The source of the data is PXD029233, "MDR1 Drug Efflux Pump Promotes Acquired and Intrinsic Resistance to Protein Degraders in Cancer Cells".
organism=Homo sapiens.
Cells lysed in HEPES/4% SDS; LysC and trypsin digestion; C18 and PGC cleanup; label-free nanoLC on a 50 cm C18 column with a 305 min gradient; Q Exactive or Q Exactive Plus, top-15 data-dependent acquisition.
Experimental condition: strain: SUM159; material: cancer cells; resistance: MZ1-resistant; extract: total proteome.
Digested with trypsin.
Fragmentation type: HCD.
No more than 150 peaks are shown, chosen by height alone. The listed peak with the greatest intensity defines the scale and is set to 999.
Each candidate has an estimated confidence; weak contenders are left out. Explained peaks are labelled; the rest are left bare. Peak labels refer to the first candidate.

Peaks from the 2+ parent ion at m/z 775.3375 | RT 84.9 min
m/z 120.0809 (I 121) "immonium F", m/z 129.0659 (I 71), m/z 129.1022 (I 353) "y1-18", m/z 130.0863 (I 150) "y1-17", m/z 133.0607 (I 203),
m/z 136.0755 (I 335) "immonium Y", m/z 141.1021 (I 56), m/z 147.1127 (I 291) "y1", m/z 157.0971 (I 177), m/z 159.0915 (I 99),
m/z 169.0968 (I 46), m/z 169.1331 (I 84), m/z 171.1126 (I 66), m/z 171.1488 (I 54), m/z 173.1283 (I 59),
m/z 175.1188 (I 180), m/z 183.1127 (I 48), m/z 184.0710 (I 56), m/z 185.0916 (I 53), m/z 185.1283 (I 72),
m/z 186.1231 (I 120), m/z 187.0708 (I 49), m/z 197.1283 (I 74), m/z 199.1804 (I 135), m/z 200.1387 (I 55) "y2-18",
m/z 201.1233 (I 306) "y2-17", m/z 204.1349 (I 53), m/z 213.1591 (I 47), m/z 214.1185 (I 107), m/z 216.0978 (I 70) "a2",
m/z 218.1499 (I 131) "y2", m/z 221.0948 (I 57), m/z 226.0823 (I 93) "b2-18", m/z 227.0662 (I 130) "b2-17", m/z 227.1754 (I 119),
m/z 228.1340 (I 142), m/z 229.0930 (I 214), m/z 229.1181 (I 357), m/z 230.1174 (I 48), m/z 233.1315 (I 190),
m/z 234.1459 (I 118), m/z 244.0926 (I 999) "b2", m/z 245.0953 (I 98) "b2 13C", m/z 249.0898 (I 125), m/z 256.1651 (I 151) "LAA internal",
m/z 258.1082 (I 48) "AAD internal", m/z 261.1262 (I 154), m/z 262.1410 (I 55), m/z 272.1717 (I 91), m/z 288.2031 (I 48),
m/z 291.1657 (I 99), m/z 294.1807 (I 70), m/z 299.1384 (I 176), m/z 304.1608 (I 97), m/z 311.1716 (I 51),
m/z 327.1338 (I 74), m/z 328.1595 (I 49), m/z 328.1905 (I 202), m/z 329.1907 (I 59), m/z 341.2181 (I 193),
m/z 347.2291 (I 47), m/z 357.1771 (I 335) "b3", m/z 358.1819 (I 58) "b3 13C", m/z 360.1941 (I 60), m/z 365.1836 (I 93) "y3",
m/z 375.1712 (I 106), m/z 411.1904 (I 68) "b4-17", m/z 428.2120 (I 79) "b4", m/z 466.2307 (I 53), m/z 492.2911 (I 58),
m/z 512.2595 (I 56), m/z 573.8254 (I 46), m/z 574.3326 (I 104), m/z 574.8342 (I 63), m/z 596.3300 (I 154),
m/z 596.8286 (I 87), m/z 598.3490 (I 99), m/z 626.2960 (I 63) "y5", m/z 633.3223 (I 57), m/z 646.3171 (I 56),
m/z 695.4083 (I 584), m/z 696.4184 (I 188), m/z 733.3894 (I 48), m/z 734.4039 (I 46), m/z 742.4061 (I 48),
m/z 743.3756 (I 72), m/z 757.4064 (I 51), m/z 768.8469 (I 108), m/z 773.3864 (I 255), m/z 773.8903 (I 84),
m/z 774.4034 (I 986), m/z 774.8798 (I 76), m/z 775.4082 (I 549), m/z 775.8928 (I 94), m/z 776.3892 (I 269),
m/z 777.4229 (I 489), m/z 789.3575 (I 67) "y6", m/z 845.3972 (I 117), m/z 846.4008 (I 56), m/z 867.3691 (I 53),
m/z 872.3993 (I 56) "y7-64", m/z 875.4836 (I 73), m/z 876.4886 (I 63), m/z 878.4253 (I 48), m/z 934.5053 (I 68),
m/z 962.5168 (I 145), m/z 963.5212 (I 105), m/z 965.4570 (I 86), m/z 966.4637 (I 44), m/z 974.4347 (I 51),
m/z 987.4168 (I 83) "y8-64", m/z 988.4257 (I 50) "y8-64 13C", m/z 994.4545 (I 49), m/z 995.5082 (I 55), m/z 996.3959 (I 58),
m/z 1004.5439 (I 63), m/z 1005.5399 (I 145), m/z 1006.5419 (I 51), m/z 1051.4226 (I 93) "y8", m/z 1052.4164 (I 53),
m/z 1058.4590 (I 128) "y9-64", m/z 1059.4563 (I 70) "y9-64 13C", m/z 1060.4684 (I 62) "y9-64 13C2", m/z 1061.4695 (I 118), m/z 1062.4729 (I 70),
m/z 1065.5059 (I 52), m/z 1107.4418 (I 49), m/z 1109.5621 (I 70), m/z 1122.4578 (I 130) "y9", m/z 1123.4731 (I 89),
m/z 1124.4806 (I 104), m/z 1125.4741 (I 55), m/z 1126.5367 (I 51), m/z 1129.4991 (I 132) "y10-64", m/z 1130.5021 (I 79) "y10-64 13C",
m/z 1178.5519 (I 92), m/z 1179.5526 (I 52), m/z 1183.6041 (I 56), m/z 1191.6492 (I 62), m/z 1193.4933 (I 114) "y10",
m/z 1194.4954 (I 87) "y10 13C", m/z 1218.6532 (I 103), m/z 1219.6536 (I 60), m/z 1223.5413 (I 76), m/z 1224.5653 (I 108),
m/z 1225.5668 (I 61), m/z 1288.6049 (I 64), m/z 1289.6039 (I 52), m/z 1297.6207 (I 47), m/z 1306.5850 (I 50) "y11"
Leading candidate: DQLAADM[Oxidation]YNFM[Oxidation]AK (prob. 0.99)
Calculated monoisotopic mass: 1548.6589 Da; Share of listed intensity explained: 29%; Cleavages seen: 9 of 12; Organism: Homo sapiens; Measured neutral mass: 1548.660 Da; Residues whose order the peaks leave open: D1-Q2, D6-M7, N9-F10